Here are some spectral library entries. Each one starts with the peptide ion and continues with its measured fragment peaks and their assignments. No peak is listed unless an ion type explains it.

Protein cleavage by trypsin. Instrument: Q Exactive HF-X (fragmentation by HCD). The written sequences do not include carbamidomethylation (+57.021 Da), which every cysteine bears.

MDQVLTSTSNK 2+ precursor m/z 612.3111
129.104,100 "y1-H2O"; 750.409,85 "y7"; 375.138,58 "b3"; 637.324,54 "y6"; 849.479,35 "y8";
101.073,33 "imm. Q"; 147.115,30 "y1"; 104.055,28 "imm. M"; 536.274,28 "y5"; 247.078,21 "b2";
480.270,18 "y9-H2O²⁺"; 474.210,17 "b4"; 603.302,16 "precursor-H2O²⁺"; 1092.565,15 "y10"; 130.088,12 "y1-NH3";
977.534,12 "y9"; 343.167,12 "int DQV"; 348.192,10 "y3"; 446.210,10 "a4"; 449.238,9 "y4"
Posterior probability: 99%